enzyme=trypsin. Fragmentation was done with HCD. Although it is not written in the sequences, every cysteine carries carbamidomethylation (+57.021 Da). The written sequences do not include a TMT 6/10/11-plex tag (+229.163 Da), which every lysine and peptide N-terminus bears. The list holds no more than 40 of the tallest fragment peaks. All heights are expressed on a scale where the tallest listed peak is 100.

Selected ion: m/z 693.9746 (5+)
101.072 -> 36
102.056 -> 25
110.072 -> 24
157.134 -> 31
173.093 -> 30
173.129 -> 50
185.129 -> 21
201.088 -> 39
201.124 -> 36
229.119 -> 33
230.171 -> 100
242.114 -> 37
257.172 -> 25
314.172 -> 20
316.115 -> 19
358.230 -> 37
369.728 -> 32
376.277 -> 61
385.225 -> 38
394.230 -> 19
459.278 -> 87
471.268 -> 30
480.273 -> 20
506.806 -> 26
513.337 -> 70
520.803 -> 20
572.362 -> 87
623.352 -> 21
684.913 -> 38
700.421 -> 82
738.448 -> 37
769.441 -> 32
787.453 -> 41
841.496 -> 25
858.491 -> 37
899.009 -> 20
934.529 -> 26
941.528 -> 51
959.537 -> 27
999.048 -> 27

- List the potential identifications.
  1. QTLQSATVEAIEADEAIKGFS(ph)PQHK | 99%

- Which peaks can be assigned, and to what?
  imm(Q) (101.072), imm(E) (102.056), imm(H) (110.072), int. AI-CO (157.134), int. AT (173.093), int. TV-CO (173.129), int. AI (185.129), int. EA (201.088), int. TV (201.124), int. VE (229.119), cleaved tag (230.171), y2 2+ (257.172), int. EAI (314.172), int. EAD (316.115), b1 (358.230), y4 2+ (369.728), y1 (376.277), b2 (459.278), y2 (513.337), b3 (572.362), y8-H3PO4 2+ (684.913), b4 (700.421), y4 (738.448), b5-H2O (769.441), b5 (787.453), y11-H3PO4 2+ (841.496), b6 (858.491), y12-H3PO4 2+ (899.009), y13-H3PO4 2+ (934.529), b7-H2O (941.528), b7 (959.537), y14-H3PO4 2+ (999.048)

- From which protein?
  Protein phosphatase 3 catalytic subunit alpha (Ppp3ca, P63328), residues 442 to 466.

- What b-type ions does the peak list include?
  b1, b2, b3, b4, b5, b6 and b7.